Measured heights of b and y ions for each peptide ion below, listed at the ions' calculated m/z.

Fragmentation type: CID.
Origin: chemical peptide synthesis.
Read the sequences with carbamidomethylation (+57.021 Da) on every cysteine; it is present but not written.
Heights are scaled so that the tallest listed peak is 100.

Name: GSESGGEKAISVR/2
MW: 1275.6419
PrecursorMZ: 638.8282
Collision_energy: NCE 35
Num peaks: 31
274.103 4 b3
274.187 4 y2
337.221 2 y6++
361.135 29 b4
361.219 29 y3
401.743 1 y7++
402.180 1 b9++
418.157 1 b5
430.253 5 y8++
458.722 19 b10++
458.764 19 y9++
474.303 25 y4
475.178 6 b6
502.238 100 b11++
502.280 100 y10++
545.341 45 y5
566.801 29 y11++
604.221 4 b7
610.318 13 y12++
673.436 37 y6
732.316 3 b8
802.478 11 y7
803.353 16 b9
859.500 22 y8
916.437 53 b10
916.521 53 y9
1003.469 24 b11
1003.553 24 y10
1102.537 7 b12
1132.596 2 y11
1219.628 1 y12

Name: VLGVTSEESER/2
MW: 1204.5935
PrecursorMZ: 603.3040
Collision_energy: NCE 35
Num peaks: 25
175.119 1 y1
213.160 13 b2
270.181 14 b3
304.162 1 y2
325.143 1 y5++
368.659 1 y6++
369.250 15 b4
391.194 5 y3
419.183 2 y7++
468.717 1 y8++
470.297 6 b5
497.228 5 y9++
520.236 8 y4
553.770 13 y10++
557.329 2 b6
649.279 9 y5
686.372 3 b7
736.311 30 y6
815.415 3 b8
837.358 100 y7
902.447 1 b9
936.427 7 y8
993.448 74 y9
1031.489 1 b10
1106.532 1 y10

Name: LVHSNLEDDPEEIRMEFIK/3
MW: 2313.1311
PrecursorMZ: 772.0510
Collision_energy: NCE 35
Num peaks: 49
219.129 1 b4++
260.197 1 y2
276.150 1 b5++
334.178 1 y5++
350.219 7 b3
397.214 1 b7++
407.265 4 y3
412.228 2 y6++
437.251 4 b4
454.727 4 b8++
468.770 4 y7++
512.241 4 b9++
533.292 6 y8++
536.308 1 y4
551.294 3 b5
625.288 5 b11++
646.339 100 y10++
664.378 8 b6
667.348 6 y5
689.810 6 b12++
703.853 20 y11++
746.352 4 b13++
761.366 11 y12++
793.420 6 b7
823.449 2 y6
824.402 2 b14++
825.888 13 y13++
882.430 12 y14++
889.923 3 b15++
908.447 12 b8
936.534 3 y7
939.451 11 y15++
954.444 4 b16++
982.967 41 y16++
1023.474 28 b9
1027.978 6 b17++
1051.497 14 y17++
1065.576 1 y8
1084.520 11 b18++
1120.527 2 b10
1194.619 1 y9
1249.570 1 b11
1291.672 3 y10
1378.612 1 b12
1406.698 1 y11
1491.696 1 b13
1650.768 1 y13
1763.852 1 y14
1778.838 1 b15

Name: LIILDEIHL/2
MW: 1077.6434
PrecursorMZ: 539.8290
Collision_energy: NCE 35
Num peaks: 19
227.175 38 b2
256.147 1 y4++
269.161 3 y2
340.259 18 b3
370.203 1 y6++
382.245 3 y3
426.745 17 y7++
453.344 11 b4
474.282 7 b8++
483.287 4 y8++
511.287 7 y4
568.370 3 b5
626.314 28 y5
697.413 3 b6
739.398 34 y6
810.497 2 b7
852.483 100 y7
947.556 1 b8
965.567 1 y8

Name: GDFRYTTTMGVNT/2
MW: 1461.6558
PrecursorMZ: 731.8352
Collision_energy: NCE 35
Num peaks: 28
234.108 8 y2
320.124 1 b3
333.177 1 y3
390.198 7 y4
421.196 3 b7++
476.225 4 b4
521.239 10 y5
537.240 1 b9++
565.750 4 b10++
572.277 1 y10++
615.285 23 b11++
622.286 11 y6
639.289 5 b5
645.811 4 y11++
672.306 60 b12++
703.324 1 y12++
723.334 100 y7
740.336 8 b6
824.382 3 y8
841.384 13 b7
942.432 19 b8
987.445 3 y9
1073.472 41 b9
1130.494 7 b10
1143.546 1 y10
1229.562 55 b11
1290.615 1 y11
1343.605 1 b12

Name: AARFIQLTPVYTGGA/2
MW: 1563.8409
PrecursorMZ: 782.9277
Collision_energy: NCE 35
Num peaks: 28
299.183 1 b3
305.146 5 y4
446.251 1 b4
451.266 1 b8++
468.209 16 y5
549.327 2 b10++
559.335 10 b5
567.277 1 y6
630.859 10 b11++
664.330 89 y7
681.382 24 b12++
687.394 12 b6
709.893 6 b13++
738.404 31 b14++
747.409 5 y14++
765.378 47 y8
800.478 31 b7
878.462 6 y9
901.525 100 b8
998.578 1 b9
1006.520 9 y10
1097.647 25 b10
1119.604 1 y11
1260.710 13 b11
1266.673 1 y12
1361.758 1 b12
1418.779 1 b13
1493.811 1 y14

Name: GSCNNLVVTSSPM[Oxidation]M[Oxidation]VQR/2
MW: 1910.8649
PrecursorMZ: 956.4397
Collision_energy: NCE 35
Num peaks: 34
303.178 1 y2
305.091 1 b3
402.246 3 y3
419.134 1 b4
484.220 1 y8++
533.177 1 b5
549.281 3 y4
584.278 2 y10++
633.813 1 y11++
646.261 6 b6
696.317 2 y5
745.330 16 b7
747.376 1 y13++
793.370 41 y6
804.398 2 y14++
844.398 28 b8
880.402 37 y7
884.413 7 y15++
927.929 7 y16++
945.446 11 b9
967.434 24 y8
1032.478 13 b10
1068.481 100 y9
1119.510 12 b11
1167.550 81 y10
1266.618 28 y11
1363.598 2 b13
1379.702 5 y12
1493.745 3 y13
1510.633 2 b14
1607.788 1 y14
1609.702 2 b15
1737.760 4 b16
1767.819 1 y15

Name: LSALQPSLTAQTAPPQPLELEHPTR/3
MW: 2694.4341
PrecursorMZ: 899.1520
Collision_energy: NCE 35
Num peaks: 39
272.160 1 b3
276.167 1 y2
320.164 1 y5++
373.219 1 y3
376.706 1 y6++
385.245 6 b4
441.227 1 y7++
510.278 3 y4
513.303 18 b5
546.296 5 y9++
610.325 1 y10++
610.356 1 b6
639.321 2 y5
658.852 2 y11++
697.388 2 b7
707.378 100 y12++
742.896 10 y13++
752.405 7 y6
793.420 7 y14++
810.472 4 b8
857.450 2 y15++
881.448 12 y7
892.968 1 y16++
911.520 1 b9
982.557 1 b10
994.532 1 y8
1110.615 2 b11
1210.645 1 b23++
1211.663 2 b12
1219.643 1 y10
1248.166 10 y23++
1261.168 1 b24++
1282.700 15 b13
1316.696 2 y11
1413.749 12 y12
1484.786 1 y13
1585.833 1 y14
1604.864 1 b16
1701.917 1 b17

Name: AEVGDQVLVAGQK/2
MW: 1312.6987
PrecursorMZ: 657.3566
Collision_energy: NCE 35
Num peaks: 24
308.195 1 y6++
332.193 36 y3
357.177 5 b4
357.729 5 y7++
421.758 1 y8++
472.204 12 b5
479.272 2 y9++
502.298 61 y5
507.783 1 y10++
600.262 15 b6
615.382 84 y6
621.838 3 y12++
699.331 36 b7
714.451 47 y7
812.415 35 b8
842.509 31 y8
911.483 67 b9
957.536 23 y9
982.520 32 b10
1014.558 100 y10
1039.542 4 b11
1113.626 31 y11
1167.600 11 b12
1242.669 1 y12

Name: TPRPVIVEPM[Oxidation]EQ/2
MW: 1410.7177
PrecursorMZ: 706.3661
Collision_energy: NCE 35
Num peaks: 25
199.108 1 b2
276.119 1 y2
355.209 2 b3
423.154 3 y3
446.766 1 b8++
452.262 1 b4
495.293 1 b9++
520.207 76 y4
551.330 5 b5
568.810 2 b10++
607.316 1 y10++
633.332 19 b11++
649.250 14 y5
655.842 1 y11++
664.414 16 b6
748.318 6 y6
763.482 34 b7
861.402 4 y7
892.525 100 b8
960.471 1 y8
989.578 1 b9
1057.523 4 y9
1136.613 8 b10
1213.625 1 y10
1265.656 7 b11

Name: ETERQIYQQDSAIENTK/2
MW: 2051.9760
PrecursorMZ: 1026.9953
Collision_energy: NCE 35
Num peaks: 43
360.140 1 b3
362.203 14 y3
439.217 1 y8++
491.246 18 y4
503.246 1 y9++
516.241 7 b4
524.757 1 b8++
567.275 1 y10++
604.330 16 y5
644.300 9 b5
646.299 1 b10++
675.367 9 y6
705.349 1 y12++
725.334 3 b12++
757.384 24 b6
762.399 88 y7
769.378 1 y13++
781.876 2 b13++
846.397 1 b14++
847.429 34 y14++
877.426 15 y8
903.419 8 b15++
911.950 6 y15++
920.447 35 b7
953.943 9 b16++
962.474 34 y16++
1005.485 20 y9
1048.506 27 b8
1133.543 12 y10
1176.564 20 b9
1291.591 100 b10
1296.607 25 y11
1378.623 12 b11
1409.691 4 y12
1449.661 26 b12
1537.749 4 y13
1562.745 49 b13
1691.787 31 b14
1693.850 5 y14
1805.830 9 b15
1822.893 1 y15
1906.878 5 b16
1923.941 1 y16

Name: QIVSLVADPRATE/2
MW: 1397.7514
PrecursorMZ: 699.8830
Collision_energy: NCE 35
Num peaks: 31
242.150 2 b2
249.108 1 y2
320.145 1 y3
341.218 4 b3
380.185 1 y7++
428.250 2 b4
429.719 1 y8++
476.246 1 y4
486.261 1 y9++
529.777 1 y10++
540.314 1 b10++
541.334 8 b5
573.299 100 y5
575.833 1 b11++
579.312 1 y11++
626.356 8 b12++
635.854 1 y12++
640.403 14 b6
688.326 14 y6
711.440 7 b7
759.363 43 y7
826.467 29 b8
858.432 38 y8
923.520 1 b9
971.516 6 y9
1058.548 15 y10
1079.621 1 b10
1150.658 1 b11
1157.616 13 y11
1251.706 1 b12
1270.700 1 y12

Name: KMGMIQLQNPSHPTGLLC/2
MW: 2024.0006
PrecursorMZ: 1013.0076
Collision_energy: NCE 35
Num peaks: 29
292.133 1 y2
317.164 1 b3
405.217 1 y3
448.205 2 b4
462.238 1 y4
491.245 1 y9++
548.266 1 y10++
561.289 8 b5
563.286 2 y5
571.296 1 b10++
612.296 1 y11++
660.339 45 y6
668.838 1 y12++
683.342 5 b12++
689.347 6 b6
731.868 2 b13++
732.867 1 y13++
782.392 7 b14++
789.409 2 y14++
797.397 9 y7
802.431 17 b7
810.903 9 b15++
867.445 49 b16++
883.440 2 y16++
884.429 5 y8
923.987 100 b17++
930.490 18 b8
948.960 4 y17++
981.482 52 y9

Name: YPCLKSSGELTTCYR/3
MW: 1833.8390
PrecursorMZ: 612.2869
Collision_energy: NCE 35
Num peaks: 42
175.119 1 y1
249.610 2 y3++
261.123 8 b2
300.134 7 y4++
331.670 1 b5++
338.182 7 y2
350.658 5 y5++
375.186 1 b6++
407.200 5 y6++
418.702 2 b7++
421.154 11 b3
447.213 2 b8++
471.721 2 y7++
498.213 33 y3
500.232 7 y8++
511.734 16 b9++
534.238 14 b4
568.276 46 b10++
587.264 5 y10++
599.261 72 y4
618.800 1 b11++
651.311 11 y11++
662.333 7 b5
669.324 5 b12++
700.308 100 y5
707.853 17 y12++
749.339 5 b13++
749.365 5 b6
787.869 82 y13++
813.392 26 y6
836.395 38 y14++
836.397 38 b7
893.419 3 b8
942.435 3 y7
999.456 2 y8
1022.461 13 b9
1086.488 1 y9
1135.545 7 b10
1173.521 2 y10
1236.593 1 b11
1301.615 1 y11
1497.671 1 b13